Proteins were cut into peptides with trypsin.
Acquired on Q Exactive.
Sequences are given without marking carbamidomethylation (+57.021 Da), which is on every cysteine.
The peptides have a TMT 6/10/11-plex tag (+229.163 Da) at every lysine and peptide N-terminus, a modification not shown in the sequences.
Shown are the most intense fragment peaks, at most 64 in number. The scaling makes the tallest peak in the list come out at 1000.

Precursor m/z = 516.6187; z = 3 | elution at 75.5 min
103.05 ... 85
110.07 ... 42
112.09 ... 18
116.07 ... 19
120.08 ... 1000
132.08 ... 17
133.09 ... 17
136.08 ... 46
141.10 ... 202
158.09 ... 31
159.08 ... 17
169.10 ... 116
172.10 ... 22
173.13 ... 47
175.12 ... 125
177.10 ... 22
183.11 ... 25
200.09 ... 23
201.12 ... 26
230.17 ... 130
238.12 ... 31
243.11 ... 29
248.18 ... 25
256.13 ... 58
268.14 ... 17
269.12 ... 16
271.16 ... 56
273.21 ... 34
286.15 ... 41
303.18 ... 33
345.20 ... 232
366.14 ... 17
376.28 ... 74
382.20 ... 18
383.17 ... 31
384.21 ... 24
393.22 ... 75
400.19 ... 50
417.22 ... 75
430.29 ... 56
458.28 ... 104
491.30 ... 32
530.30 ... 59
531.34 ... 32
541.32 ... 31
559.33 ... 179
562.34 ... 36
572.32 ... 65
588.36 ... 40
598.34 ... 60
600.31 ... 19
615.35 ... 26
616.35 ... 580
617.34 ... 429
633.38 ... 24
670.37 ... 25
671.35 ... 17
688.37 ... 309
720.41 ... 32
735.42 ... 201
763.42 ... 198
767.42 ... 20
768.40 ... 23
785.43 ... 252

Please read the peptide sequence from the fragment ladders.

The precursor sits at m/z 516.6187 with charge 3+, so the neutral mass is 1546.834 Da.

y ions read from the C-terminal end; the starting point is water plus a proton (19.018):
y1 175.12: +156.10 = R
y2 303.18: +128.06 = Q
y3 417.22: +114.04 = N
y4 530.30: +113.08 = L/I
y5 617.34: +87.04 = S
y6 688.37: +71.03 = A
y7 785.43: +97.06 = P
Difference between MH+ and the last y ion: 762.41 = an open gap

From a start of one proton (1.007), the b ions read from the N-terminal end:
b1 345.20: +344.19 = D with the terminal +229.16
b2 458.28: +113.08 = L/I
b3 559.33: +101.05 = T
b4 616.35: +57.02 = G
b5 763.42: +147.07 = F

For the matched peptide, DLTGFPASLNQR, the calculated mass is 1546.831 Da. Telling L from I takes more than these masses.

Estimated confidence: near certain, 99%
Identified fragments:
112.09  imm. R-NH3
120.08  imm. F
141.10  int(PA-CO)
158.09  y1-NH3
159.08  int(TG)
169.10  int(PA)
173.13  int(SL-CO)
175.12  y1
183.11  int(SL-H2O)
201.12  int(SL)
230.17  intact tag
238.12  int(PAS-H2O)
243.11  int(NQ)
256.13  int(PAS)
286.15  y2-NH3
303.18  y2
345.20  b1
384.21  y7-H2O(2+)
393.22  y7(2+)
400.19  y3-NH3
417.22  y3
430.29  a2
458.28  b2
530.30  y4
531.34  a3
541.32  b3-H2O
559.33  b3
588.36  a4
598.34  b4-H2O
600.31  y5-NH3
616.35  b4
617.34  y5
671.35  y6-NH3
688.37  y6
735.42  a5
763.42  b5
767.42  y7-H2O
768.40  y7-NH3
785.43  y7